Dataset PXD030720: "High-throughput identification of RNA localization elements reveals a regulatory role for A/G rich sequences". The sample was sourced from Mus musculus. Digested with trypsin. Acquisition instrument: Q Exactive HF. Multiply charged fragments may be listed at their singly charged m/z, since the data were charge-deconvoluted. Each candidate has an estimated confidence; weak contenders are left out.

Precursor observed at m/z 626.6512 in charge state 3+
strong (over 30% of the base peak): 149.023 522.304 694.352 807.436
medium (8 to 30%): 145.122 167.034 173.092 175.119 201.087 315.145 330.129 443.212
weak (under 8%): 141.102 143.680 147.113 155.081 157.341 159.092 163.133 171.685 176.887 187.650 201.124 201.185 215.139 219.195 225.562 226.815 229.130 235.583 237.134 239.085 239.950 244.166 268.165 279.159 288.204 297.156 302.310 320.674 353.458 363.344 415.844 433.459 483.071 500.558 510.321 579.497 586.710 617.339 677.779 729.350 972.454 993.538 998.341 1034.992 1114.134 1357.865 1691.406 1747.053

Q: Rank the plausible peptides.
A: AEEIWQQSVIGDYLAR [confident]

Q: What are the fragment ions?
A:
175.119 → y1
522.304 → y4
694.352 → y6
807.436 → y7
993.538 → y9
201.087 → b2
330.129 → b3
443.212 → b4
229.130 → y2-NH3
173.092 → a2
315.145 → WQ internal
159.092 → Imm-W

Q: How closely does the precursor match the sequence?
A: That is an error of -0.1 ppm, since the calculated m/z is 626.6513.